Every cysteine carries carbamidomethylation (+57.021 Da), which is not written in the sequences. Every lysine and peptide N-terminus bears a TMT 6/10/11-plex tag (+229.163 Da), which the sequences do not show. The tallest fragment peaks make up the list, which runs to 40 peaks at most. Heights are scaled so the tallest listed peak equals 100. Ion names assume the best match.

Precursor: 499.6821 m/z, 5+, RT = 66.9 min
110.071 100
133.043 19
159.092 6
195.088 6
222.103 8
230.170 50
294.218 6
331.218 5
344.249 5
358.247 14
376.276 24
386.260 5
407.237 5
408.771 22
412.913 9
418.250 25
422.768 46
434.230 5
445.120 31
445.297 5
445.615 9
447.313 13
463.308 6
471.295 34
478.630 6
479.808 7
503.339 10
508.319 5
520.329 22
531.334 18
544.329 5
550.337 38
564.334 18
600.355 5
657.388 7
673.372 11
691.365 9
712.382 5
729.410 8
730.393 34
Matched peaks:
y1 376.28
y2 463.31
y3 520.33
y4 657.39
b1 331.22
b2 418.25
b3 531.33
b4 691.37
y2-H2O 445.30
a3 503.34
imm. H 110.07
imm. C(cam) 133.04
tag ion 230.17
Best hit: TSLCPAHQDKLQHGSK (very high)
Elemental formula: C99[13C]12H183N28[15N]3O31S; Precursor mass error: +0.4 ppm; Share of listed intensity explained: 45%; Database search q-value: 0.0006; Source protein: Semenogelin-1 (SEMG1, P04279); Location: 236-251; Observed mass: 2493.374 Da; Peptide ends: one end was not made by the enzyme

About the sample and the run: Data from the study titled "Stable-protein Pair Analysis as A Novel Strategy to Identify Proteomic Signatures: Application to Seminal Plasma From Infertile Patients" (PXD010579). Sampled organism(s): Homo sapiens. Sample conditions: material: seminal plasma. Enzyme used for proteolysis: trypsin. Precursors were fragmented using HCD; instrument: LTQ Orbitrap Velos.